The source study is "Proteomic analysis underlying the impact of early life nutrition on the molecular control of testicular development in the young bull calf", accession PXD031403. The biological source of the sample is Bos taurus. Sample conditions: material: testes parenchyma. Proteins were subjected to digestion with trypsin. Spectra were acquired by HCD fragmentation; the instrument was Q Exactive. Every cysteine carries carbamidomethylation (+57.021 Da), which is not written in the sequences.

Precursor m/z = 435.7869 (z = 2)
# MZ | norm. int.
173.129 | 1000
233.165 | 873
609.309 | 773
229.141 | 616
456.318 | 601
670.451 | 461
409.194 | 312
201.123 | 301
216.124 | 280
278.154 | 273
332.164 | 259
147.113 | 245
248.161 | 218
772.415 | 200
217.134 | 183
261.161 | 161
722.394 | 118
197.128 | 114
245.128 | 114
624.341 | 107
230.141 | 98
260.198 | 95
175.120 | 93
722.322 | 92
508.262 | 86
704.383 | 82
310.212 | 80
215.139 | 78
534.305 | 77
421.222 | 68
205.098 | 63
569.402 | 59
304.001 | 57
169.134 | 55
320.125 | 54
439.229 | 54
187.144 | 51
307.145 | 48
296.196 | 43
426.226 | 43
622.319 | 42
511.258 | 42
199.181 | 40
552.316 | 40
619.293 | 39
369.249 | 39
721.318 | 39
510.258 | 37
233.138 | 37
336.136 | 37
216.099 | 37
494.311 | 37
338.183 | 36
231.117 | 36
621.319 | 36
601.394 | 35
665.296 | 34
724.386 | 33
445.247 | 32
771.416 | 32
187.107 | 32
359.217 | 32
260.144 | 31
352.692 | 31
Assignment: TVTIPVLK - highly likely, 95%
Modifications: none; Molecular formula: C41H75N9O11; Calculated mass: 869.5586 Da; Precursor mass error: +0.7 ppm; Matched intensity: 30%; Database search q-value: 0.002; Organism: Bos taurus; Precursor neutral mass: 869.559 Da
Fragment assignments: y1 +K at 147.113, y2 +L at 260.198, y4 +PV at 456.318, y5 +I at 569.402, y6 +T at 670.451, b2 +TV at 201.123, a2 at 173.129, int(IPV) at 310.212